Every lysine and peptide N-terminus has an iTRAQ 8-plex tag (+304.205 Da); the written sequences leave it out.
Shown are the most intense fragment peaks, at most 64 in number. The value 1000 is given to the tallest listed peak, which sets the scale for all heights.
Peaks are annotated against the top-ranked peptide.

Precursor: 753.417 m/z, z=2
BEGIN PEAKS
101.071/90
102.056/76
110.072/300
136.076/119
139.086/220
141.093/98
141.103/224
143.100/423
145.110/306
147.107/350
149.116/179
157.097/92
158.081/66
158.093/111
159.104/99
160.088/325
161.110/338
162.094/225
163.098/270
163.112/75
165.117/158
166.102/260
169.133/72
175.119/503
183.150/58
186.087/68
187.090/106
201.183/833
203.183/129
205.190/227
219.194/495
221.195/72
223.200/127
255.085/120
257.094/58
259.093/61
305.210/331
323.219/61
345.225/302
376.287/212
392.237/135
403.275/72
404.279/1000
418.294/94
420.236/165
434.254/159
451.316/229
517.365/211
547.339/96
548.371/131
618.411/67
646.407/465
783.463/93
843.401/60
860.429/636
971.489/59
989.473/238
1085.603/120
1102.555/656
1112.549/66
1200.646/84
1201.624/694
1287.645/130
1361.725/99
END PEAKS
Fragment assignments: 175.12: y1, 345.23: y3, 860.43: y8, 989.47: y9, 1102.56: y10, 404.28: b1, 517.37: b2, 646.41: b3, 158.09: y1-NH3, 843.40: y8-NH3, 376.29: a1, 618.41: a3, 102.06: imm(E), 305.21: cleaved tag
ID: VIEPMASEGLR
Chance of being right: 0.99
PTMs: only the fixed ones
Elemental formula: C58[13C]7H112N17[15N]O20S
Backbone bonds with an ion: 5 of 10
Order not fixed by the main ion series: P4-E8, G9-L10

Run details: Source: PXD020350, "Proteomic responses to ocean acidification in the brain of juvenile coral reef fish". The sample analysed here came from Acanthochromis polyacanthus. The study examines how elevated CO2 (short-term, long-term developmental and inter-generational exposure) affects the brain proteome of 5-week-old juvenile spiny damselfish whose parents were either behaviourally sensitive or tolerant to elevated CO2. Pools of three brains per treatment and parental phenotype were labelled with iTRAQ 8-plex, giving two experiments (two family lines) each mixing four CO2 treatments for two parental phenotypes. Recorded for this sample: material: whole brain; time: juvenile, 5 weeks old; extract: protein, tryptic peptides, SCX fractionated; mixed channels: control and elevated CO2 (short-term, long-term, inter-generational) for sensitive and tolerant parental phenotypes. Digestion protease: trypsin. Analysis was carried out on Q Exactive HF.